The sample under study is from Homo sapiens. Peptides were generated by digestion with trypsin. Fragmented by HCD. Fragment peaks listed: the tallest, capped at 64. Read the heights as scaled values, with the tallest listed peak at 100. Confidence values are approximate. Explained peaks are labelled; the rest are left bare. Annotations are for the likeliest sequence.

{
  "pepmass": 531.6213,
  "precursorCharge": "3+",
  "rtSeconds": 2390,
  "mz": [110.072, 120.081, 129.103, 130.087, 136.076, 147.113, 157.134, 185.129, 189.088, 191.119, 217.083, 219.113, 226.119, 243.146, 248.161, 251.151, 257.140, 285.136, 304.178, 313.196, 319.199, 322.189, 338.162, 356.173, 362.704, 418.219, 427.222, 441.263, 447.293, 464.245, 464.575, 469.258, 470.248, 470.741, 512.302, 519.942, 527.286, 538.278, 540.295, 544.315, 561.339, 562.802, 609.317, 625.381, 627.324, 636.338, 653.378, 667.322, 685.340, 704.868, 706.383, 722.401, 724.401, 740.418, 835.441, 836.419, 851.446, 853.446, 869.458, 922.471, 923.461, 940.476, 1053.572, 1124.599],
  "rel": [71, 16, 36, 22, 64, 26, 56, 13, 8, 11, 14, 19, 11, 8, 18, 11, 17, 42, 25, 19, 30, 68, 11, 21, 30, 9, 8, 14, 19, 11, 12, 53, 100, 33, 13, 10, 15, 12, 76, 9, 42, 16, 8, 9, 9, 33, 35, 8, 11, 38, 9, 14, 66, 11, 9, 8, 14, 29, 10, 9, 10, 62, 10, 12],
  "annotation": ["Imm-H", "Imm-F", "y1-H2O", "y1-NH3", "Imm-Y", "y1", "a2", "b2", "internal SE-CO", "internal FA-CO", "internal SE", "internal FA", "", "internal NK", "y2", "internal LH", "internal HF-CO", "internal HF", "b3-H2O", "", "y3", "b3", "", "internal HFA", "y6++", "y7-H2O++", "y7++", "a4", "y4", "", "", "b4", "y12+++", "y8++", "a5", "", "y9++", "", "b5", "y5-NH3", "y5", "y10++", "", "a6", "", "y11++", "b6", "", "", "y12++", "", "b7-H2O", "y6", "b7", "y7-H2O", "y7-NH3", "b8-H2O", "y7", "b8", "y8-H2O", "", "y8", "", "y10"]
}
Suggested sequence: ALHFAISEYNKATK
How sure: 99%
Elemental formula: C73H113N19O21
Theoretical neutral mass: 1591.8358 Da
Mass error: +3.9 ppm
Protein: Cystatin-SN (CST1, P01037)
Location: 47-60
Measured neutral mass: 1591.842 Da